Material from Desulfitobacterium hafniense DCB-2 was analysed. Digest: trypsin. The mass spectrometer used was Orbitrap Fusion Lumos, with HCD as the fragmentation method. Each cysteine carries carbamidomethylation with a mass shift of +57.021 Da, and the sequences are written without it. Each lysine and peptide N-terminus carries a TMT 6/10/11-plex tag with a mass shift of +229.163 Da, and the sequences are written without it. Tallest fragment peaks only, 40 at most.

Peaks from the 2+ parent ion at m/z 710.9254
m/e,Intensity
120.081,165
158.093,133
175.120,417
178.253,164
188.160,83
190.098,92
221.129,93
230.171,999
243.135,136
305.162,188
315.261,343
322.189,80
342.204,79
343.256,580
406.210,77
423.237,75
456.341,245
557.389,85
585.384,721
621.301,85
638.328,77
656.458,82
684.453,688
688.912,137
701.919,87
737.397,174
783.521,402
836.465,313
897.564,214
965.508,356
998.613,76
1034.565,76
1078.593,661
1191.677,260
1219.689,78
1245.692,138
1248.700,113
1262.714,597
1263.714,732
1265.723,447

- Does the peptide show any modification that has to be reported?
  None to report.

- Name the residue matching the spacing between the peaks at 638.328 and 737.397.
  The match is valine (V): gap 99.069, residue mass 99.068.

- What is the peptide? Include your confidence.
  LIEVVNTTFR, near certain

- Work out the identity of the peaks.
  120.081 [F immonium]; 158.093 [y1-NH3]; 175.120 [y1]; 230.171 [whole tag]; 243.135 [IE internal]; 305.162 [y2-NH3]; 315.261 [a1]; 322.189 [y2]; 342.204 [IEV internal]; 343.256 [b1]; 406.210 [y3-NH3]; 423.237 [y3]; 456.341 [b2]; 557.389 [a3]; 585.384 [b3]; 621.301 [y5-NH3]; 638.328 [y5]; 656.458 [a4]; 684.453 [b4]; 701.919 [precursor-H2O^2]; 737.397 [y6]; 783.521 [b5]; 836.465 [y7]; 897.564 [b6]; 965.508 [y8]; 998.613 [b7]; 1078.593 [y9]